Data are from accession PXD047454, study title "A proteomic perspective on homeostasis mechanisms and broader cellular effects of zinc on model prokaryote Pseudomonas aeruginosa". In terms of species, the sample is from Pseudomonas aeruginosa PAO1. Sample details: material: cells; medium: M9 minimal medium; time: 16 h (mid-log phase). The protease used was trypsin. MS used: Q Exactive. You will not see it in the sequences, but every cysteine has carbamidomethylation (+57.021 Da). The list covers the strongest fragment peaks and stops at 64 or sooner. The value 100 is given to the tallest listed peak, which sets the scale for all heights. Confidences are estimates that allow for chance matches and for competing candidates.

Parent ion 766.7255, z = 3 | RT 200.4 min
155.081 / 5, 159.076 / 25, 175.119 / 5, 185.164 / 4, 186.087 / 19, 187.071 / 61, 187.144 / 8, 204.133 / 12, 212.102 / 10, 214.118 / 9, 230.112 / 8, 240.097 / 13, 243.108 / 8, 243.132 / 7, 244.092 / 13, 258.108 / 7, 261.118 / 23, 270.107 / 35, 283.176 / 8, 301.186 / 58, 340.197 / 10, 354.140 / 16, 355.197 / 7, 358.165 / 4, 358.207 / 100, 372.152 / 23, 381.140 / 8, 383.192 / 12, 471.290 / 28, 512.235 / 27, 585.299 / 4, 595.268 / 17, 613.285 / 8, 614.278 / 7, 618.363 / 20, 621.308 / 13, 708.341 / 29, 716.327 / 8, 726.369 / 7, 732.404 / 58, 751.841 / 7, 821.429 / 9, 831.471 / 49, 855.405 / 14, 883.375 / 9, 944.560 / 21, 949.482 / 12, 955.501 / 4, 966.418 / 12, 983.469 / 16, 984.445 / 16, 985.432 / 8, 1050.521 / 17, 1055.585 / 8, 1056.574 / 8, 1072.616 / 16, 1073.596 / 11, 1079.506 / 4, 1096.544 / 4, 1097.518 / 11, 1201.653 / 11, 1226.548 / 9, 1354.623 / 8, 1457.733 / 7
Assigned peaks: 204.133 [y(2)] | 301.186 [y(3)] | 358.207 [y(4)] | 471.290 [y(5)] | 618.363 [y(6)] | 732.404 [y(7)] | 831.471 [y(8)] | 944.560 [y(9)] | 1072.616 [y(10)] | 1201.653 [y(11)] | 187.071 [b(2)] | 244.092 [b(3)] | 372.152 [b(4)] | 883.375 [b(9)] | 1097.518 [b(11)] | 1226.548 [b(12)] | 1354.623 [b(13)] | 283.176 [y(3)-H2O] | 340.197 [y(4)-H2O] | 1055.585 [y(10)-NH3] | 955.501 [y(18)-NH3^2] | 354.140 [b(4)-H2O] | 966.418 [b(10)-H2O] | 1079.506 [b(11)-H2O] | 159.076 [a(2)] | 155.081 [int(PG)] | 186.087 [int(GQ)] | 212.102 [int(GPG)] | 214.118 [int(VN)] | 230.112 [int(EQ-CO)] | 240.097 [int(EQ-H2O)] | 243.132 [int(LE)] | 258.108 [int(EQ)] | 270.107 [int(PGD)] | 383.192 [int(PGDL)] | 512.235 [int(PGDLE)] | 613.285 [int(PGDLET)]
Peptide candidates:
1. GEGQPGDLETLEQLVNFLGPGK, high
Chemical formula: C101H160N26O35
Calculated monoisotopic mass: 2297.1539 Da
Precursor mass error: +0.3 ppm
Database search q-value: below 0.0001
Protein match: NADH-quinone oxidoreductase subunit F (nuoF, Q9I0J7)
Protein positions: 384-405
Taxon: Pseudomonas aeruginosa
Measured neutral mass: 2297.155 Da
Order taken from the database: G1-E2, P5-E9, T10-L11, G21-K22